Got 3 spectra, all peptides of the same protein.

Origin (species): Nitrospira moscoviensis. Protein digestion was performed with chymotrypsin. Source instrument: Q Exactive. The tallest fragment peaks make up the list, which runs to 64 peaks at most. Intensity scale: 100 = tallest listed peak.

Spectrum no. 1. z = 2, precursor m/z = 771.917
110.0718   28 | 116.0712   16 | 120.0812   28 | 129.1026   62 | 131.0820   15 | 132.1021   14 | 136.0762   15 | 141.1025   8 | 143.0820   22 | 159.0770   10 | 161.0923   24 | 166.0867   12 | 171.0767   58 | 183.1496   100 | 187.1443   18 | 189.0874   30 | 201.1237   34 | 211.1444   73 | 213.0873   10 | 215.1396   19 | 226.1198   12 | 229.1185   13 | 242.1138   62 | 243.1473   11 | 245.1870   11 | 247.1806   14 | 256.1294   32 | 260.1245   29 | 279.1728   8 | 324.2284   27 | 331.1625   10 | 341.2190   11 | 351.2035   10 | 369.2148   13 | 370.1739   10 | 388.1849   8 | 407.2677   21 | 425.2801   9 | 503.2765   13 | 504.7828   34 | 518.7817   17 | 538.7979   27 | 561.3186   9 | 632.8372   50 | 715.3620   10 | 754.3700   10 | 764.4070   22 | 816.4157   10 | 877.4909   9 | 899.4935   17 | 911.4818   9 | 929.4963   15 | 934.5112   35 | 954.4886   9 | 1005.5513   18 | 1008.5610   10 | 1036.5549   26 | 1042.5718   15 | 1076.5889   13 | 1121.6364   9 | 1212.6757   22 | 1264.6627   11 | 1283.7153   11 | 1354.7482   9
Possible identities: {"STAAGILREHIDIF": "very high, 99%"}
What each peak is: 110.0718 is H immonium; 120.0812 is F immonium; 161.0923 is a2; 166.0867 is y1; 171.0767 is b2-H2O; 189.0874 is b2; 242.1138 is b3-H2O; 260.1245 is b3; 279.1728 is y2; 331.1625 is b4; 370.1739 is b5-H2O; 388.1849 is b5; 518.7817 is b10^2; 632.8372 is b12^2; 899.4935 is b9; 911.4818 is y7-H2O; 1008.5610 is a10; 1036.5549 is b10; 1042.5718 is y8; 1212.6757 is y10; 1264.6627 is b12; 1283.7153 is y11; 1354.7482 is y12

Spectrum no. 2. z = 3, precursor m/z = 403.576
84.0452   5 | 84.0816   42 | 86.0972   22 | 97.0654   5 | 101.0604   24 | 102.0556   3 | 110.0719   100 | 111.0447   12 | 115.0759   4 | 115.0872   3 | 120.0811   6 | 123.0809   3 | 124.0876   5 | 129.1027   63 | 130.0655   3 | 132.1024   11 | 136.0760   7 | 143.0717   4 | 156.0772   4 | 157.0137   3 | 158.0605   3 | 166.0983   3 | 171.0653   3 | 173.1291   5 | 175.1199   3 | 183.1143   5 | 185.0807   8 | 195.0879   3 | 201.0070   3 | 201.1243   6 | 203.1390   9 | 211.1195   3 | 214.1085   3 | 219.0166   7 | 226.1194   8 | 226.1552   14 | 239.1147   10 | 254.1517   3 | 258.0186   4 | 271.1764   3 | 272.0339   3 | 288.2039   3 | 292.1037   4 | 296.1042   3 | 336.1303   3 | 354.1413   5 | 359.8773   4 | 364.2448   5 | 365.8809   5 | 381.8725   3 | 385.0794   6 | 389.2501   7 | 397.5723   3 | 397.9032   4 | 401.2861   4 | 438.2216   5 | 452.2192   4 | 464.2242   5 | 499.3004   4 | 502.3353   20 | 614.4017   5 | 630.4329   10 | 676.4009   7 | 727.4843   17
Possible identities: {"HTDKPKTIRL": "very high, 99%"}
What each peak is: 84.0816 is K-NH3 immonium; 86.0972 is L/I immonium; 110.0719 is H immonium; 132.1024 is y1; 211.1195 is a2; 239.1147 is b2; 271.1764 is y2-NH3; 288.2039 is y2; 336.1303 is b3-H2O; 354.1413 is b3; 364.2448 is y6^2; 397.5723 is prec-H2O^3; 397.9032 is prec-NH3^3; 401.2861 is y3; 464.2242 is b4-H2O; 502.3353 is y4; 630.4329 is y5; 727.4843 is y6

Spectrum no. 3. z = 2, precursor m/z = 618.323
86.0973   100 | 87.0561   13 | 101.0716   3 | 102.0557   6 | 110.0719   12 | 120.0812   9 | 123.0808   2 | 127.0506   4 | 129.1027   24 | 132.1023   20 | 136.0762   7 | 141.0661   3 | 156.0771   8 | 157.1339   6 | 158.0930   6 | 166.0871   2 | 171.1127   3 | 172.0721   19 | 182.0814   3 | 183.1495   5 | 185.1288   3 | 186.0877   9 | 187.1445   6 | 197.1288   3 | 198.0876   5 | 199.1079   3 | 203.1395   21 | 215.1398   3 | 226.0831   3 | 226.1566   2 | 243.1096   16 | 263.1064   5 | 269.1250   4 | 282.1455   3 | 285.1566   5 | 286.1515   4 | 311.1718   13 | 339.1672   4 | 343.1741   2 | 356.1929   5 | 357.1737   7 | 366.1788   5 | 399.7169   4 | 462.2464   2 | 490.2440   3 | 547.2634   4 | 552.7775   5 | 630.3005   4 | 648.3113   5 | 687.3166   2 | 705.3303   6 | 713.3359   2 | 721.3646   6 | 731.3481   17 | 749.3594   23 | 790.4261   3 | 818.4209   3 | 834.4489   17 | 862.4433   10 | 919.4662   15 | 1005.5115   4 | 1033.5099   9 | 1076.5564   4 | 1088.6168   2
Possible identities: {"ERGFGTTIGNAL": "very high, 99%"}
What each peak is: 86.0973 is L/I immonium; 87.0561 is N immonium; 102.0557 is a1; 120.0812 is F immonium; 132.1023 is y1; 158.0930 is internal-NA-CO; 171.1127 is internal-IG; 172.0721 is internal-GN; 185.1288 is y2-H2O; 186.0877 is internal-NA; 187.1445 is internal-TI-CO; 197.1288 is internal-TI-H2O; 203.1395 is y2; 215.1398 is internal-TI; 243.1096 is internal-GNA; 269.1250 is b2-NH3; 285.1566 is internal-IGN; 286.1515 is b2; 343.1741 is b3; 356.1929 is y4-H2O; 357.1737 is y4-NH3; 366.1788 is b7-H2O^2; 462.2464 is a4; 490.2440 is b4; 547.2634 is b5; 552.7775 is b11^2; 630.3005 is b6-H2O; 648.3113 is b6; 721.3646 is a7; 731.3481 is b7-H2O; 749.3594 is b7; 834.4489 is a8; 862.4433 is b8; 919.4662 is b9; 1005.5115 is a10; 1033.5099 is b10

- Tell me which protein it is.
  DNA-directed RNA polymerase subunit alpha (rpoA, A0A0K2G9L2).

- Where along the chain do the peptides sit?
  ERGFGTTIGNAL (34-45), HTDKPKTIRL (95-104), STAAGILREHIDIF (216-229).

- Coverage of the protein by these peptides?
  36 of 332 residues (11%).